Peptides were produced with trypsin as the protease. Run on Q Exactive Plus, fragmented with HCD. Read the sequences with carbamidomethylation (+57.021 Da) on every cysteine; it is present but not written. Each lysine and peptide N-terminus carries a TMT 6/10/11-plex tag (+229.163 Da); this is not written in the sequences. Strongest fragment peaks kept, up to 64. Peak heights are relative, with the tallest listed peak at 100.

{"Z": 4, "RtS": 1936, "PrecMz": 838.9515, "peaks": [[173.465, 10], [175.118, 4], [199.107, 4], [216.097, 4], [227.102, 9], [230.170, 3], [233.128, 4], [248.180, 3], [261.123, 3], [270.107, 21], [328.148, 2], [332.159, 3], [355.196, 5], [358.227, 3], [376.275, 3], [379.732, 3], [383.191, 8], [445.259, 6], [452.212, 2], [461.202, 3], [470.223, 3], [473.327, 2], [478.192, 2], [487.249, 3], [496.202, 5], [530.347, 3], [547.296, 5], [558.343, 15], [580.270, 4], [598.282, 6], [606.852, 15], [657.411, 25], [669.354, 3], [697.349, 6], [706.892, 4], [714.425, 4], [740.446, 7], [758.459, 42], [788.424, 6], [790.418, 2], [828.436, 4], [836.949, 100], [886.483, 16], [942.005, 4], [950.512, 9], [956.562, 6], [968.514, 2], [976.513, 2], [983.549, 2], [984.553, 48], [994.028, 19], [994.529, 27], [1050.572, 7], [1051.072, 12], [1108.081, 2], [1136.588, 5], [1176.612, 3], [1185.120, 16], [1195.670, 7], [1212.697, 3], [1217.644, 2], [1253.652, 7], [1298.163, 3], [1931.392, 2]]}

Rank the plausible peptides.
QSIVTPEPGDLSQVPYAEPLWLRPQFR (prob. 0.99)

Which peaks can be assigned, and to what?
y1 175.118, y4 547.296, y9 1212.697, y9++ 606.852, y11++ 706.892, y12++ 788.424, y13++ 836.949, y14++ 886.483, y15++ 950.512, y16++ 994.028, y17++ 1050.572, y18++ 1108.081, y19++ 1136.588, y20++ 1185.120, y20+++ 790.418, y22++ 1298.163, b1 358.227, b2 445.259, b3 558.343, b4 657.411, b5 758.459, b7 984.553, b10 1253.652, y9-NH3 1195.670, y13-NH3++ 828.436, y15-NH3++ 942.005, y20-NH3++ 1176.612, b5-H2O 740.446, a3 530.347, a7 956.562, TP internal 199.107, SQ internal 216.097, PE internal 227.102, PY-CO internal 233.128, PY internal 261.123, PGD internal 270.107, TPE internal 328.148, PYA internal 332.159, PGDL internal 383.191, PYAE internal 461.202, PGDLS internal 470.223, PEPGD internal 496.202, PGDLSQ internal 598.282, intact tag 230.170, y16++ isotope 994.529, y17++ isotope 1051.072

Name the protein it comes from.
Acyl-CoA dehydrogenase-like protein (CTHT_0063350, G0SED4, Chaetomium thermophilum), residues 88 to 114.

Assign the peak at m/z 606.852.
For m/z 606.852, the assignment is y9++: the last 9 residues (PLWLRPQFR), charge 2+.